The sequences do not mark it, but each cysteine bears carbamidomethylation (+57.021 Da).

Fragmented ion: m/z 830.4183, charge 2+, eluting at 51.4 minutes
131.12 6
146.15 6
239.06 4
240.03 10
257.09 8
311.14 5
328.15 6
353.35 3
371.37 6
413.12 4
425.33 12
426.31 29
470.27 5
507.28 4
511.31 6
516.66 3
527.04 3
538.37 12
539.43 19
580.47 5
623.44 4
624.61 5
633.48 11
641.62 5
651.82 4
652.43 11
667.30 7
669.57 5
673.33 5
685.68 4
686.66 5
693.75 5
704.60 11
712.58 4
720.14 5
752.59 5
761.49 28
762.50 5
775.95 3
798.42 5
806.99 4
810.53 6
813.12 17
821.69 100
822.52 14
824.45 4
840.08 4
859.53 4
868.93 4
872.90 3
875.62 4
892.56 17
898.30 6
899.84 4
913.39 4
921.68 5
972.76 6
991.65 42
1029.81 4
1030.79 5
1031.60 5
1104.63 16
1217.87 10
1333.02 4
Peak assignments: y4 (470.27); y5 +Y (633.48); y6 +A (704.60); y7 +G (761.49); y8 +M (892.56); y9 +V (991.65); y10 +I (1104.63); y11 +L (1217.87); b2 +QQ (257.09); b3 +A (328.15); b6 +DLI (669.57); y8-NH3 (875.62); b2-NH3 (240.03); b3-NH3 (311.14); b4-H2O (425.33); b4-NH3 (426.31); b5-H2O (538.37); b5-NH3 (539.43); b6-NH3 (652.43); a6 (641.62); precursor-H2O^2 (821.69); y7 M+1 (762.50)
Candidate: QQADLIVMGAYGHTR
Chance of being right: 99%
Chemical formula: C71H114N22O22S
Precursor mass error: +1.3 ppm
Share of listed intensity explained: 64%
Observed mass: 1658.822 Da

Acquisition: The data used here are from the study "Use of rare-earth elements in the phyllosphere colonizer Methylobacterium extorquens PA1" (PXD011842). The sample under study is from Methylorubrum extorquens PA1. Experimental condition: strain: PA1; material: bacterial cells. Cleavage enzyme: trypsin. Peptides were fragmented with HCD and the spectra were recorded on Orbitrap Fusion. Fragments were measured at unit resolution, so match them within 0.5 m/z.